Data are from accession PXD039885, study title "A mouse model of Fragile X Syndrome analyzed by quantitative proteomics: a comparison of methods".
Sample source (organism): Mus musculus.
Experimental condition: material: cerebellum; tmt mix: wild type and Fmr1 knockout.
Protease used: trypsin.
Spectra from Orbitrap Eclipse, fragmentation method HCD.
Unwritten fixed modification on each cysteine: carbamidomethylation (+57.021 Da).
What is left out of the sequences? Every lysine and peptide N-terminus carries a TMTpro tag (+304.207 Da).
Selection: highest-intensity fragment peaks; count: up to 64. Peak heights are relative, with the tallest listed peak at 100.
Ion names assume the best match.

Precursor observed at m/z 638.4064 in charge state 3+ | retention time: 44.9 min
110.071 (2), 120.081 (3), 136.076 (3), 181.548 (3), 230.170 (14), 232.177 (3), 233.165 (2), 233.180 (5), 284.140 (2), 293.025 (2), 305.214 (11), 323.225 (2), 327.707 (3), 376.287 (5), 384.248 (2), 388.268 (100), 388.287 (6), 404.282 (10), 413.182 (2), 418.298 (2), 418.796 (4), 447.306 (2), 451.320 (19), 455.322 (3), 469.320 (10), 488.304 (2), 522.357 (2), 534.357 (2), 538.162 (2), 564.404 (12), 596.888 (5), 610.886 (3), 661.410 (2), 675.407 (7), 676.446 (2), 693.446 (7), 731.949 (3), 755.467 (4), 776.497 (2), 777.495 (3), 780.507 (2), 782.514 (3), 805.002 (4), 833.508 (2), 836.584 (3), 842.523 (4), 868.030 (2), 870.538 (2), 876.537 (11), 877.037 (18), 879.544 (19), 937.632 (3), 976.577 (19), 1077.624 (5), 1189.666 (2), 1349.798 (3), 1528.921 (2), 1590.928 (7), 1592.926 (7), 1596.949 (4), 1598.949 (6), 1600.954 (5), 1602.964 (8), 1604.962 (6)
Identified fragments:
* 305.214 = tag ion
* 376.287 = a1
* 404.282 = b1
* 413.182 = internal-PWE
* 418.796 = b2++
* 451.320 = y1
* 469.320 = b3++
* 564.404 = y2
* 610.886 = b5++
* 675.407 = b6++
* 693.446 = y3
* 731.949 = b7++
* 755.467 = y7++
* 836.584 = b2
* 937.632 = b3
* 976.577 = y5
* 1077.624 = y6
* 1349.798 = b6
ID: VKTPWELK (prob. 0.99)
Modifications: only the fixed ones
Formula: C72[13C]21H152N14[15N]6O21
Explained intensity: 31%
Cleavages seen: 6 of 7
Neutral mass: 1912.197 Da
Residues the ladder does not order: P4-W5